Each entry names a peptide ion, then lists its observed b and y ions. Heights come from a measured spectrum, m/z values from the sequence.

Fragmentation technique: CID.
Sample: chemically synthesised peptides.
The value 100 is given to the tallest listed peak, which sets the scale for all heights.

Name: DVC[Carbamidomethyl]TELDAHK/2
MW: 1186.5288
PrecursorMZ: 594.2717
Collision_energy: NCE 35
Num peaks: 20
215.1026 9 b_2
284.1717 5 y_2
292.1635 1 y_5(2+)
355.2088 9 y_3
375.1333 11 b_3
407.2087 1 y_7(2+)
470.2358 18 y_4
476.1810 2 b_4
487.2240 100 y_8(2+)
521.2189 1 b_9(2+)
536.7582 19 y_9(2+)
583.3198 20 y_5
605.2236 2 b_5
712.3624 22 y_6
718.3076 4 b_6
813.4101 46 y_7
833.3345 3 b_7
904.3717 3 b_8
973.4407 38 y_8
1041.4305 10 b_9

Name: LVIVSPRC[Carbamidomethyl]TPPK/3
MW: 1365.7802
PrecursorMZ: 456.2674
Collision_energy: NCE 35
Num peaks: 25
147.1128 1 y_1
171.1128 1 y_3(2+)
213.1598 16 b_2
244.1656 1 y_2
301.6520 1 y_5(2+)
326.2438 2 b_3
341.2183 2 y_3
379.7025 1 y_6(2+)
383.2527 1 b_7(2+)
425.3122 1 b_4
428.2289 1 y_7(2+)
463.2680 1 b_8(2+)
471.7449 3 y_8(2+)
512.3442 1 b_5
513.7919 1 b_9(2+)
521.2791 17 y_9(2+)
562.3182 2 b_10(2+)
577.8212 100 y_10(2+)
609.3970 1 b_6
610.8446 1 b_11(2+)
627.3553 5 y_11(2+)
758.3978 1 y_6
765.4981 1 b_7
855.4506 1 y_7
1026.5764 1 b_9

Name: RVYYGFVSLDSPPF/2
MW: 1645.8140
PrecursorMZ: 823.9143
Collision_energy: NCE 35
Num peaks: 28
256.1768 1 b_2
263.1390 10 y_2
360.1918 69 y_3
419.2401 4 b_3
447.2238 13 y_4
486.7505 1 b_8(2+)
543.2925 1 b_9(2+)
562.2507 4 y_5
582.3035 7 b_4
600.8060 1 b_10(2+)
639.3250 6 b_5
644.3220 4 b_11(2+)
675.3348 13 y_6
692.8484 18 b_12(2+)
741.3748 15 b_13(2+)
762.3668 33 y_7
786.3933 19 b_6
861.4352 10 y_8
885.4617 41 b_7
972.4938 9 b_8
1008.5037 2 y_9
1065.5251 7 y_10
1085.5779 17 b_9
1200.6047 25 b_10
1228.5885 6 y_11
1287.6368 100 b_11
1384.6896 2 b_12
1391.6519 2 y_12

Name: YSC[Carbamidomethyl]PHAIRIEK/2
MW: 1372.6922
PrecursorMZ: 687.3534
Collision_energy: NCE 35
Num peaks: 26
276.1554 3 y_2
329.7159 9 y_5(2+)
365.2345 5 y_6(2+)
389.2395 9 y_3
411.1333 6 b_3
415.1867 5 b_7(2+)
433.7640 26 y_7(2+)
482.2903 18 y_8(2+)
493.2373 8 b_8(2+)
545.3406 47 y_4
549.7793 18 b_9(2+)
562.3057 28 y_9(2+)
605.8217 53 y_10(2+)
614.3006 59 b_10(2+)
645.2449 37 b_5
658.4246 37 y_5
716.2820 12 b_6
729.4617 42 y_6
829.3661 25 b_7
866.5207 13 y_7
963.5734 100 y_8
985.4672 21 b_8
1098.5513 21 b_9
1123.6041 6 y_9
1210.6361 6 y_10
1227.5939 8 b_10

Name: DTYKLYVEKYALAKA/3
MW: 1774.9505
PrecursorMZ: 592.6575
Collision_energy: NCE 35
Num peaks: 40
217.0819 10 b_2
218.1499 18 y_2
237.1577 4 y_5(2+)
289.1870 15 y_3
311.1658 4 b_5(2+)
318.6894 7 y_6(2+)
380.1452 4 b_3
382.7369 20 y_7(2+)
402.2711 16 y_4
442.2316 7 b_7(2+)
447.2582 10 y_8(2+)
473.3082 29 y_5
496.7924 12 y_9(2+)
506.7529 8 b_8(2+)
508.2402 23 b_4
570.8004 35 b_9(2+)
578.3240 29 y_10(2+)
621.3243 19 b_5
634.8661 27 y_11(2+)
636.3715 80 y_6
652.3321 12 b_10(2+)
687.8506 18 b_11(2+)
698.9136 28 y_12(2+)
744.3926 13 b_12(2+)
764.4665 23 y_7
779.9112 33 b_13(2+)
780.4453 100 y_13(2+)
784.3876 59 b_6
843.9587 18 b_14(2+)
883.4560 39 b_7
893.5091 10 y_8
992.5775 4 y_9
1012.4986 29 b_8
1140.5935 9 b_9
1155.6409 2 y_10
1268.7249 1 y_11
1303.6569 1 b_10
1374.6940 1 b_11
1487.7781 1 b_12
1559.8832 1 y_13

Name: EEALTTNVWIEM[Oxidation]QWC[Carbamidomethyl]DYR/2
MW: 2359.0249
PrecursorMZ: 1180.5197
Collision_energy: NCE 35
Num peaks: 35
330.1296 1 b_3
338.1823 3 y_2
443.2137 1 b_4
453.2092 4 y_3
544.2613 1 b_5
613.2399 16 y_4
645.3090 1 b_6
658.7736 1 y_9(2+)
751.8132 1 y_10(2+)
759.3519 1 b_7
799.3192 18 y_5
801.3474 1 y_11(2+)
858.3689 11 y_12(2+)
858.4203 11 b_8
908.8927 1 y_13(2+)
927.3777 13 y_6
959.4166 3 y_14(2+)
1015.9586 8 y_15(2+)
1044.4996 8 b_9
1051.4772 4 y_16(2+)
1074.4132 25 y_7
1115.9984 1 y_17(2+)
1157.5837 16 b_10
1203.4558 63 y_8
1286.6263 5 b_11
1316.5398 45 y_9
1433.6617 4 b_12
1502.6191 100 y_10
1561.7203 4 b_13
1601.6875 16 y_11
1715.7305 14 y_12
1747.7996 5 b_14
1816.7782 11 y_13
1907.8302 3 b_15
1917.8258 9 y_14

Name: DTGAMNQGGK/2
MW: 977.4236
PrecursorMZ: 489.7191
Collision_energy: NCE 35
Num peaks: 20
147.1128 6 y_1
204.1343 1 y_2
217.0819 3 b_2
252.1323 2 y_5(2+)
261.1557 1 y_3
274.1034 22 b_3
345.1405 21 b_4
353.1711 6 y_7(2+)
389.2143 5 y_4
432.2056 13 y_9(2+)
476.1810 9 b_5
503.2572 2 y_5
590.2239 9 b_6
634.2977 100 y_6
705.3348 38 y_7
718.2825 6 b_7
762.3563 3 y_8
775.3040 1 b_8
832.3254 18 b_9
863.4040 1 y_9

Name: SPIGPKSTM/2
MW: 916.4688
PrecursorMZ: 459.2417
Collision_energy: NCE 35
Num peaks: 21
150.0583 19 y_1
185.0921 15 b_2
251.1060 5 y_2
282.1465 6 y_5(2+)
290.6763 1 b_6(2+)
298.1761 22 b_3
334.1923 1 b_7(2+)
338.1380 1 y_3
355.1976 22 b_4
367.1993 25 y_7(2+)
384.7162 28 b_8(2+)
415.7257 39 y_8(2+)
452.2504 1 b_5
466.2330 2 y_4
563.2858 48 y_5
580.3453 6 b_6
620.3073 100 y_6
667.3774 5 b_7
733.3913 39 y_7
768.4250 46 b_8
830.4440 1 y_8

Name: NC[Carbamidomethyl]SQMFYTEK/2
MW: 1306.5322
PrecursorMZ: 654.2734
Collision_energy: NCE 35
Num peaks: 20
275.0808 27 b_2
276.1554 4 y_2
344.1711 3 y_5(2+)
362.1129 5 b_3
377.2031 17 y_3
473.7206 2 y_7(2+)
490.1714 8 b_4
517.2366 1 y_8(2+)
540.2664 22 y_4
597.2519 17 y_9(2+)
621.2119 15 b_5
687.3348 23 y_5
768.2803 9 b_6
818.3753 29 y_6
931.3437 9 b_7
946.4339 25 y_7
1032.3914 6 b_8
1033.4659 100 y_8
1161.4340 3 b_9
1193.4966 1 y_9

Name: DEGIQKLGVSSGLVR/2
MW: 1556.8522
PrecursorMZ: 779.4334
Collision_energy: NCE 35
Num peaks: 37
245.0768 6 b_2
274.1874 1 y_2
302.0983 19 b_3
359.2163 1 y_7(2+)
387.2714 12 y_3
415.1823 10 b_4
421.2243 1 b_8(2+)
444.2691 5 y_9(2+)
444.2929 5 y_4
470.7585 1 b_9(2+)
508.3166 7 y_10(2+)
514.2745 1 b_10(2+)
531.3250 10 y_5
543.2409 7 b_5
572.3458 8 y_11(2+)
586.3013 1 b_12(2+)
618.3569 43 y_6
628.8879 5 y_12(2+)
657.3986 57 y_13(2+)
671.3359 4 b_6
692.3776 1 b_14(2+)
717.4254 16 y_7
721.9199 100 y_14(2+)
774.4468 61 y_8
784.4199 8 b_7
841.4414 7 b_8
887.5309 90 y_9
940.5098 12 b_9
1015.6259 47 y_10
1027.5419 3 b_10
1114.5739 1 b_11
1143.6844 31 y_11
1171.5953 1 b_12
1256.7686 1 y_12
1284.6794 2 b_13
1313.7899 1 y_13
1383.7478 5 b_14

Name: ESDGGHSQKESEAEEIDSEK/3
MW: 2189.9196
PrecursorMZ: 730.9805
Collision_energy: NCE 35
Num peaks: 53
217.0819 2 b_2
239.6108 1 y_4(2+)
276.1554 2 y_2
292.1090 1 b_6(2+)
296.1529 2 y_5(2+)
332.1089 2 b_3
335.6250 1 b_7(2+)
360.6742 1 y_6(2+)
363.1874 50 y_3
389.1303 1 b_4
425.1954 1 y_7(2+)
446.1518 4 b_5
463.7018 2 b_9(2+)
478.2144 31 y_4
525.2353 1 y_9(2+)
528.2231 19 b_10(2+)
568.7513 4 y_10(2+)
571.7391 9 b_11(2+)
583.2107 23 b_6
591.2985 45 y_5
633.2726 2 y_11(2+)
636.2604 31 b_12(2+)
670.2427 6 b_7
671.7789 33 b_13(2+)
697.3201 28 y_12(2+)
720.3410 85 y_6
761.3494 3 y_13(2+)
798.3013 18 b_8
800.8215 23 b_15(2+)
804.8654 48 y_14(2+)
849.3836 86 y_7
857.3635 18 b_16(2+)
873.3948 18 y_15(2+)
901.9056 11 y_16(2+)
914.8770 47 b_17(2+)
920.4207 100 y_8
926.3962 6 b_9
930.4163 39 y_17(2+)
958.3931 4 b_18(2+)
987.9298 26 y_18(2+)
1022.9143 12 b_19(2+)
1031.4458 10 y_19(2+)
1049.4634 26 y_9
1055.4388 3 b_10
1136.4954 44 y_10
1142.4708 3 b_11
1265.5380 11 y_11
1271.5134 2 b_12
1342.5505 1 b_13
1393.6329 1 y_12
1521.6915 1 y_13
1600.6357 1 b_15
1608.7235 1 y_14